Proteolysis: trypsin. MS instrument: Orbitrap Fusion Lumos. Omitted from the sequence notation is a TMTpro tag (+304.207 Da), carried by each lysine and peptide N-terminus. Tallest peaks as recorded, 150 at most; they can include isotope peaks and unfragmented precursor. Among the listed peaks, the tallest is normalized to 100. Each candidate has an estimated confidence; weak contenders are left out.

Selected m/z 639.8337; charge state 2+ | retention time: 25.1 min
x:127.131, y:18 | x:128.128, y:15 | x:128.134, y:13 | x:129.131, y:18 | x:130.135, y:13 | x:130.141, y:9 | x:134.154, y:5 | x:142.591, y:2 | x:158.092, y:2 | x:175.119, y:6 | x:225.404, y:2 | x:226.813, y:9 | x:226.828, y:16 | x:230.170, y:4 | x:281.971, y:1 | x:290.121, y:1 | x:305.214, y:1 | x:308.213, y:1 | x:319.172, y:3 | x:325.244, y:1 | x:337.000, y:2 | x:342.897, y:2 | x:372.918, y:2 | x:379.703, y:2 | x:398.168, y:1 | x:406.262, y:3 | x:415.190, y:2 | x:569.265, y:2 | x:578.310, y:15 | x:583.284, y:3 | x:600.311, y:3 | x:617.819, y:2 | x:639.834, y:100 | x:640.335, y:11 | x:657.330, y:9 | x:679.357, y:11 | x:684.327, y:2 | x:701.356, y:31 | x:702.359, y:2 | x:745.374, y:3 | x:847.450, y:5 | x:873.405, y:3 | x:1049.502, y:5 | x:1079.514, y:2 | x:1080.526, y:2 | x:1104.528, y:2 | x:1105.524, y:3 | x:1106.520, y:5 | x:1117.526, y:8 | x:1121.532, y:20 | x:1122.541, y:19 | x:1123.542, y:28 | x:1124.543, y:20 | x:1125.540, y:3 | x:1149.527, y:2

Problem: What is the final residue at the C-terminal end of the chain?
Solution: The residue is arginine (R).

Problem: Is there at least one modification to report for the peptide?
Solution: Nope.

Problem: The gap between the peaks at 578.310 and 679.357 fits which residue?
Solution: gap=101.047; residue=threonine (T); residue mass=101.048

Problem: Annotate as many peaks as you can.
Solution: 639.83 is parent^2; 701.36 is y6; 129.13 is tag reporter; 127.13 is tag reporter; 578.31 is b3; 128.13 is tag reporter; 128.13 is tag reporter; 130.14 is tag reporter; 640.34 is parent^2+i; 679.36 is b4; 130.14 is tag reporter; 175.12 is y1; 134.15 is tag reporter; 847.45 is b6; 583.28 is y5-17; 600.31 is y5; 873.41 is y8; 406.26 is b1; 702.36 is y6+i; 158.09 is y1-17; 684.33 is y6-17; 415.19 is y3-17; 305.21 is whole tag

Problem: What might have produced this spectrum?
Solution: TGDTPAQER
Certainty: secure

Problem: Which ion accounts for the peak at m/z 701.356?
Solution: m/z 701.356 represents y6, namely the last 6 residues (TPAQER), charge 1+.

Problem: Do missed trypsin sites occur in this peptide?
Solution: The peptide contains none.

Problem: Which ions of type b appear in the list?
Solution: b1, b3, b4 and b6.